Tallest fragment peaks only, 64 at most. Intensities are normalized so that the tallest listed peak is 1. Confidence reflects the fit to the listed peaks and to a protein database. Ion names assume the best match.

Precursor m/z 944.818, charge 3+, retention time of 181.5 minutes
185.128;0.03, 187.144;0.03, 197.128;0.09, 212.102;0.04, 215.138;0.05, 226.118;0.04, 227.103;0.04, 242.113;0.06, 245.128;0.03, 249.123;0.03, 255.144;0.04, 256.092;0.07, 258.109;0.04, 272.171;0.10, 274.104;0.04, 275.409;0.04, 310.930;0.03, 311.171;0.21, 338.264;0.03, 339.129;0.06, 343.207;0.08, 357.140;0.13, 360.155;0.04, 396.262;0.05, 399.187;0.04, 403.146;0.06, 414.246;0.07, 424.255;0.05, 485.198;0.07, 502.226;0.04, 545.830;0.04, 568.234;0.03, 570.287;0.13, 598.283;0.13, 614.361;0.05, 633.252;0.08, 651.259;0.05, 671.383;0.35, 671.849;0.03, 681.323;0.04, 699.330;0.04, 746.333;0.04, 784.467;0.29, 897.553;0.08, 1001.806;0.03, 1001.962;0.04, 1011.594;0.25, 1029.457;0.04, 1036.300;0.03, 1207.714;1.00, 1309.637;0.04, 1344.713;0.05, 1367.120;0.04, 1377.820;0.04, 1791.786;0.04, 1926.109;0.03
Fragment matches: y2 (272.17); y3 (343.21); y4 (414.25); y6 (614.36); y7 (671.38); y8 (784.47); y9 (897.55); y10 (1011.59); y12 (1207.71); y14 (1377.82); b3 (274.10); b4 (403.15); b6 (651.26); y2-NH3 (255.14); b3-H2O (256.09); b6-H2O (633.25); b7-H2O (746.33); internal-LA (185.13); internal-TI-CO (187.14); internal-PV (197.13); internal-TI (215.14); internal-PGS (242.11); internal-FT (249.12); internal-PVN (311.17); internal-PGSD (357.14); internal-IPVN (424.26); internal-PGSDAG (485.20)
Candidate: DSAEFTIYTPGSDAGIPVNILGSLAAPR (high, 90%)
Molecular formula: C126H198N32O42
Intensity explained: 73%
Bond coverage: 13 of 27
Source protein: Helicase HerA central domain-containing protein (CT1094, Q8KDF6)
Species: Chlorobaculum tepidum
Order not fixed by the main ion series: D1-A3, F5-T6, I7-A14, G15-I16, P17-V18, S23-L24, P27-R28

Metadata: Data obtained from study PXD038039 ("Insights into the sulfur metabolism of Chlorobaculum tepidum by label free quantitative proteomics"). Source species: Chlorobaculum tepidum TLS. Proteins were subjected to digestion with trypsin. Fragmentation type: HCD.